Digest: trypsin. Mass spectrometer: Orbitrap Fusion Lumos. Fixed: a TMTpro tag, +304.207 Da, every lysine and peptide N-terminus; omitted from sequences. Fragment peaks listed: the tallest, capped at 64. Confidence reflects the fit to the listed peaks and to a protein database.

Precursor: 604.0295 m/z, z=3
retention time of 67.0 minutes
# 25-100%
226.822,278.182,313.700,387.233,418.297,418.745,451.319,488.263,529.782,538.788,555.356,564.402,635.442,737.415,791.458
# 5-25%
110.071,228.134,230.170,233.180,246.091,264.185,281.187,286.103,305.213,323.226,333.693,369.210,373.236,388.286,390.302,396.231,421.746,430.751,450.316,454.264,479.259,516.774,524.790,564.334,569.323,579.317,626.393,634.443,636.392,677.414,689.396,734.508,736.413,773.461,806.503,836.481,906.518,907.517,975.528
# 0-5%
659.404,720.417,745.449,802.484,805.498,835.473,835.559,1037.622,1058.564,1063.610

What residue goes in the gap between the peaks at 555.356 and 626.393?
Delta = 71.037; match: alanine (A) (residue mass 71.037).

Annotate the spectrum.
451.319 y1 +K | 564.402 y2 +L | 635.442 y3 +A | 734.508 y4 +V | 835.559 y5 +T | 1037.622 y7 +SD | 418.297 b1 +I | 555.356 b2 +H | 278.182 b2++ | 626.393 b3 +A | 313.700 b3++ | 773.461 b4 +F | 387.233 b4++ | 430.751 b5++ +S | 975.528 b6 +D | 488.263 b6++ | 538.788 b7++ +T | 421.746 b5-H2O++ | 479.259 b6-H2O++ | 1058.564 b7-H2O | 529.782 b7-H2O++ | 579.317 b8-H2O++ | 390.302 a1 | 110.071 H immonium | 305.213 intact tag

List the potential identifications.
IHAFSDTVALK - 99%
Probable second peptide in the scan: TYPAVAVGIGQK (3+, m/z 604.70): 569.323 b2 | 737.415 b4 | 806.503 y5 | 836.481 b5 | 907.517 b6 | 1063.610 b8